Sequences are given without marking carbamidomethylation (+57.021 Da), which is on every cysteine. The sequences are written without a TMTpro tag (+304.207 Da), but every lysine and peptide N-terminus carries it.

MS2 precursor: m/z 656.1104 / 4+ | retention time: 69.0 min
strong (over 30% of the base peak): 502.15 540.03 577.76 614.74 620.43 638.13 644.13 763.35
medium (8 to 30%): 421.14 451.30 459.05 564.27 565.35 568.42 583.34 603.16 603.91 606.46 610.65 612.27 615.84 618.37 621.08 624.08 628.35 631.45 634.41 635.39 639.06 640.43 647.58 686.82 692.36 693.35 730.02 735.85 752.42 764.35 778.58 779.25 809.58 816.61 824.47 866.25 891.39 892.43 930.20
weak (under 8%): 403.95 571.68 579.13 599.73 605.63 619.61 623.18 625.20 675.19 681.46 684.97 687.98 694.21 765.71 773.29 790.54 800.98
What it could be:
1. EHKEEIENLQAQFELR 0.99
Molecular formula: C103[13C]14H187N27[15N]4O36; Calculated mass: 2620.4106 Da; Precursor mass error: +0.7 ppm; Explained intensity: 43%; Bond coverage: 7 of 15; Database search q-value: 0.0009; Source protein: Formin-1 (FMN1, Q68DA7); Protein's organism: Homo sapiens; Measured neutral mass: 2620.412 Da
Explained peaks: 540.03: b8^3 | 564.27: y4 | 577.76: b9^3 | 620.43: b10^3 | 631.45: b5^2 | 644.13: b11^3 | 692.36: y5 | 693.35: y5 isotope | 752.42: b7^2 | 763.35: y6 | 764.35: y6 isotope | 809.58: b8^2 | 866.25: b9^2 | 891.39: y7 | 892.43: y7 isotope | 930.20: b10^2

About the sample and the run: organism=Homo sapiens. Recorded for this sample: material: retina (macular punch inferior to fovea); mixed in multiplex: post-mortem interval 12 h and 18 h, 7 donors; fraction: high pH fraction 25% acetonitrile. The peptides result from digestion with trypsin. The spectra come from Orbitrap Eclipse, and fragmentation was by CID. Fragments were measured at unit resolution, so match them within 0.5 m/z.